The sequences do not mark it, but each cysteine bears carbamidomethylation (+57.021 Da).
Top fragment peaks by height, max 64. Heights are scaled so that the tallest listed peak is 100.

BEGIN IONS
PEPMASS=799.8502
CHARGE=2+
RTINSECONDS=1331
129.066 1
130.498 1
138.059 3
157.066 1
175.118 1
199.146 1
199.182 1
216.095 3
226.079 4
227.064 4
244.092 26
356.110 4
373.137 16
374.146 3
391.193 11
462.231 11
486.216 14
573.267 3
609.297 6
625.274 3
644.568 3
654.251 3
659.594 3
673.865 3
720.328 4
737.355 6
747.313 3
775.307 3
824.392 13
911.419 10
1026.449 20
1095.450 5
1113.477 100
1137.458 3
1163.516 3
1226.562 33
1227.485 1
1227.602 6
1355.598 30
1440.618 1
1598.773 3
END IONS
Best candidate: NEEISDSSQFASER
Certainty: 0.99
Also possible: n/a
Theoretical neutral mass: 1597.6856 Da
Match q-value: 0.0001
Protein: phenylalanine--tRNA ligase (CEY00_Acc07045, A0A2R6RHE0)
Residues: 13-26
Protein's organism: Actinidia chinensis
Measured neutral mass: 1597.686 Da
Stretches of unproven order: N1-E2, S12-E13
Fragment ions: 175.12 is y1, 391.19 is y3, 462.23 is y4, 609.30 is y5, 737.36 is y6, 824.39 is y7, 911.42 is y8, 1026.45 is y9, 1113.48 is y10, 1226.56 is y11, 1355.60 is y12, 244.09 is b2, 373.14 is b3, 486.22 is b4, 775.31 is b7, 1137.46 is b10, 720.33 is y6-NH3, 1095.45 is y10-H2O, 226.08 is b2-H2O, 227.06 is b2-NH3, 356.11 is b3-NH3, 216.10 is a2, 747.31 is a7

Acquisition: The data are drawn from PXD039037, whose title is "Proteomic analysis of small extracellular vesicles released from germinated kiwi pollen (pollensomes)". The sample was prepared from Actinidia chinensis. Extracellular vesicles (pollensomes) were isolated from the medium of kiwi pollen germinated in vitro and profiled by proteomics. The aim was to characterise the vesicle proteome and its markers such as ALIX homolog. Sample conditions: material: extracellular vesicles from pollen; treatment: germinated pollen; medium: germination medium (10% sucrose, boric acid, calcium nitrate). Enzymatic digestion was performed using trypsin. Acquired on TripleTOF 6600.